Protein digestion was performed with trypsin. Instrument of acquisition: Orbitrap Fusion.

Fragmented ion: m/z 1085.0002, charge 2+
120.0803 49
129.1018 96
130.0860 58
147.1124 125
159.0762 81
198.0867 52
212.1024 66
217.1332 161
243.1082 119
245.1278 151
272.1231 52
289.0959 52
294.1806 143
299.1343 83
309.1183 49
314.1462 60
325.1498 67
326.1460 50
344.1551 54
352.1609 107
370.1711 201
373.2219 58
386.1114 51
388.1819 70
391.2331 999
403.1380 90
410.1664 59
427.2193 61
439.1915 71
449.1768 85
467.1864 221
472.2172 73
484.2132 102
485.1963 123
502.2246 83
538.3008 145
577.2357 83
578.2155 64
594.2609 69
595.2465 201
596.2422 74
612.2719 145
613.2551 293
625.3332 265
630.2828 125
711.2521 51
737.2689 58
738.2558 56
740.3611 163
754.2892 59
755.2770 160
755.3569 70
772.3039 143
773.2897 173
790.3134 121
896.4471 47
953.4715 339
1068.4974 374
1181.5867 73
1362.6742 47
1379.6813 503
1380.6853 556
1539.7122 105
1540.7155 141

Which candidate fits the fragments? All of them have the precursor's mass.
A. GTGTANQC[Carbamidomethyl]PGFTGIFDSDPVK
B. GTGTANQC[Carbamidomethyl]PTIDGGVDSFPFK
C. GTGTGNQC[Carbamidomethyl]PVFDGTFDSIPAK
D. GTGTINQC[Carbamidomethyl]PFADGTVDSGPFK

Choice B, GTGTANQC[Carbamidomethyl]PTIDGGVDSFPFK.

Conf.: high, 99%
Peak assignments: 120.0803 [immonium F], 129.1018 [y1-H2O], 130.0860 [y1-NH3], 147.1124 [y1], 159.0762 [b2], 198.0867 [b3-H2O], 217.1332 [internal FP-CO], 243.1082 [internal NQ], 245.1278 [internal FP], 272.1231 [internal GVD], 289.0959 [internal QC[Carbamidomethyl]], 294.1806 [y2], 299.1343 [b4-H2O], 314.1462 [internal ANQ], 344.1551 [internal GTAN], 370.1711 [b5-H2O], 373.2219 [y3-H2O], 388.1819 [b5], 391.2331 [y3], 403.1380 [internal NQC[Carbamidomethyl]], 427.2193 [internal PTID], 484.2132 [b6-H2O], 485.1963 [b6-NH3], 502.2246 [b6], 538.3008 [y4], 612.2719 [b7-H2O], 613.2551 [b7-NH3], 625.3332 [y5], 630.2828 [b7], 740.3611 [y6], 772.3039 [b8-H2O], 773.2897 [b8-NH3], 790.3134 [b8], 896.4471 [y8], 953.4715 [y9], 1068.4974 [y10], 1181.5867 [y11], 1379.6813 [y13], 1380.6853 [y13 isotope], 1539.7122 [y14], 1540.7155 [y14 isotope]